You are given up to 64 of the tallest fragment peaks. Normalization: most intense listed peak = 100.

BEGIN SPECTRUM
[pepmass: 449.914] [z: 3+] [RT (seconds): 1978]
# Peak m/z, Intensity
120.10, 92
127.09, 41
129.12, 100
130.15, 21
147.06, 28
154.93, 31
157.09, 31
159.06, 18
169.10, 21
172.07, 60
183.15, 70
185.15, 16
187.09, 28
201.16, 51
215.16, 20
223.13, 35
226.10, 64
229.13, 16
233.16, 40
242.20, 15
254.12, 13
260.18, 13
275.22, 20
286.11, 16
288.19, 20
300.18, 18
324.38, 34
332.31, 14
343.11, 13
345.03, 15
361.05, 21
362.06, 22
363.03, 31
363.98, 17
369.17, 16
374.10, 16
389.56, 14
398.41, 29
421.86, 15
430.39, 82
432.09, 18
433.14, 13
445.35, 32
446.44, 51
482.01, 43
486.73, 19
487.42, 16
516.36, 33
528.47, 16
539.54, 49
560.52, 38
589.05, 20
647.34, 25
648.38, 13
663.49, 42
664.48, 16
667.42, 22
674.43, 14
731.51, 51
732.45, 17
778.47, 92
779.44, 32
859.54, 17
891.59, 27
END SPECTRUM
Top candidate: GNVDALDFAGLKK
Assignment confidence: high, 99%
Mods: none; Chemical formula: C60H98N16O19; Backbone bonds with an ion: 10 of 12; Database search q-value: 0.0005; Protein's organism: Ruminiclostridium cellulolyticum; Termini: one end was not made by the enzyme; Stretches of unproven order: G1-N2, G10-L11
Assignments: 120.10 = immonium F; 129.12 = y1-H2O; 147.06 = y1; 172.07 = b2; 254.12 = b3-NH3; 275.22 = y2; 332.31 = y6^2; 343.11 = b7^2; 369.17 = b4-NH3; 445.35 = y4; 446.44 = y8^2; 482.01 = y9^2; 516.36 = y5; 528.47 = b11-H2O^2; 539.54 = y10^2; 589.05 = y11^2; 663.49 = y6; 664.48 = y6 isotope; 778.47 = y7; 779.44 = y7 isotope; 891.59 = y8

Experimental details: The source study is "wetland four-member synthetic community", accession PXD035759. Sample conditions: organism: Ruminiclostridium cellulolyticum + Desulfovibrio vulgaris + Methanospirillum hungatei + Methanosaeta concilii; strain: H10 + Hildenborough + JF-1 + GP6; material: cells (quad-culture cell pellet); medium: modified VM medium with 10 g/L cellulose. The digestion used trypsin. Acquisition details: instrument LTQ Orbitrap Elite, fragmentation HCD. Fragment m/z values are accurate only to about 0.5.